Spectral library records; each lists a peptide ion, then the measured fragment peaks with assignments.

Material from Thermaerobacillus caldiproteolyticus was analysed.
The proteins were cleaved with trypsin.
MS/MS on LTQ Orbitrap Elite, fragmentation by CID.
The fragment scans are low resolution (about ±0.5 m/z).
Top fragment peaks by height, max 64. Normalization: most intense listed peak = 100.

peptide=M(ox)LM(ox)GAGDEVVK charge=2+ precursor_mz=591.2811
216.12;13
245.07;12
249.08;10
260.99;7 b2
277.03;14
286.07;7
344.06;8
345.09;13 y3
347.12;21
385.18;13
408.11;9 b3
442.15;15
460.17;25
461.17;8
472.20;9
474.31;12 y4
475.20;11
476.00;12
491.31;8
494.93;9
503.59;11
512.97;11
516.30;13
517.36;8
536.34;13 b5
545.28;9
546.21;11
559.59;49
561.18;7
562.09;7
564.25;13
568.71;8
569.47;8
572.46;15
573.33;50
574.15;21
576.21;9
579.27;8
581.50;30
582.23;100 prec-H2O²⁺
582.92;9
603.40;7
617.32;21
633.58;7
646.34;16 y6
708.47;8 b7
766.37;10
774.40;25 y8
796.39;34
797.37;19
804.44;11
805.35;10
812.69;8
837.36;11 b8
886.38;15
887.44;9
895.53;17
896.57;9
903.54;25
904.46;29 y9-NH3
905.38;10 y9-NH3 13C
921.48;18 y9
949.44;8
968.60;11
Conf.: almost certain, 99%

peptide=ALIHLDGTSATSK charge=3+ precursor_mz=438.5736
143.22;3
147.27;2
157.08;13 a2
171.27;4
185.08;12 b2
199.11;2
200.10;3
228.06;3
247.14;1
251.18;2
278.15;2
296.24;2
331.32;2
332.43;2 b6²⁺
335.33;3 y3
353.18;3
354.03;1
371.39;1
388.30;2 y4-H2O
393.18;2
394.15;1
397.42;1
402.44;9 b8-H2O²⁺
406.27;6 y4
407.20;2 y4 13C
409.17;2
411.41;12 b8²⁺
416.37;4
418.06;4
420.62;6
422.45;2
426.74;40
427.82;2
428.75;2
429.50;12
445.68;2
448.43;2
479.38;2
493.29;15 y5
494.46;2 y5 13C
500.17;4
509.08;2
543.12;17
544.03;4
545.31;3
547.38;4
548.00;2
556.53;53 y11-H2O²⁺
557.65;1
563.53;3
565.51;100 y11²⁺
566.50;3
612.83;2
622.06;5 y12²⁺
648.33;3
649.42;4
650.83;2
651.64;2
662.36;2
663.44;3 b6
701.49;2
705.46;18
706.42;7
712.36;3
Conf.: almost certain, 99%

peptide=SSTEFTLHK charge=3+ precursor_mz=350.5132
128.98;9 y1-H2O
130.12;3
142.97;5
147.12;13 y1
173.05;19
175.04;11 b2
185.10;4
186.05;6
189.00;4
200.09;4
201.02;14
213.25;6
216.99;13
228.25;6
231.20;3
244.21;4
271.00;3
279.63;3
293.08;7
294.07;5
299.27;4
316.06;4
317.59;8
323.34;10 y5²⁺
327.15;5
328.42;17
329.28;4
332.30;8
333.09;6
338.58;100
341.40;33
342.50;8
344.49;9 prec-H2O³⁺
359.25;4
385.33;7
387.47;4
400.34;5
423.26;4
429.20;7
430.28;12
432.19;4
438.31;85 y7²⁺
443.19;4
443.94;3
455.38;7
458.24;5
464.11;5
467.56;3
471.24;8
472.41;5
474.65;5
481.87;24 y8²⁺
484.28;20
486.70;27
487.31;21
488.23;6
498.23;35 y4
499.22;12 y4 13C
500.33;4
513.31;9
558.44;16
585.39;5
656.32;22
657.30;9
Conf.: almost certain, 99%